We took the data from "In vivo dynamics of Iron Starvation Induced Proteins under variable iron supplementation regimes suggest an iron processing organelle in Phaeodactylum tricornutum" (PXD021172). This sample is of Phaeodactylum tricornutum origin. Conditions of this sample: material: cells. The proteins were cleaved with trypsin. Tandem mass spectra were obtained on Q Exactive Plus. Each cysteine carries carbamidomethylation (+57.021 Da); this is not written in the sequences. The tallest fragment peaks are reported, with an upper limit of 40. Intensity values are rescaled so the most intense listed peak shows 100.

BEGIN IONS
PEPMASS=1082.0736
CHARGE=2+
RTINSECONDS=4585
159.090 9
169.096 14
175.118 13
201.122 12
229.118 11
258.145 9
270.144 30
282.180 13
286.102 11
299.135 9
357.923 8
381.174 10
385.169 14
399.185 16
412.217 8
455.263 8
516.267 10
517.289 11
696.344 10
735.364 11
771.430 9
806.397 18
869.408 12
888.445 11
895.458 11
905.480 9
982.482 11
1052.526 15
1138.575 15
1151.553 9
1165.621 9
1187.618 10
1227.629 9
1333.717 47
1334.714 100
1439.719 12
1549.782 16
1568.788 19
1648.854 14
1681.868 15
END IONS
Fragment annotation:
mz,ion
517.289,y5
735.364,y7
806.397,y8
905.480,y9
1052.526,y10
1165.621,y11
1333.717,y13
229.118,b2
516.267,b5
258.145,y2-H2O
888.445,y9-NH3
399.185,b4-H2O
201.122,a2
282.180,internal PAI
412.217,internal VSQP
Peptide matches: {"LDSTVVSQPAIFVASMAAVEK": "probable"}
Mods: none
Calculated mass: 2162.1293 Da
Error: +1.5 ppm
Matched intensity: 35%
Precursor neutral mass: 2162.133 Da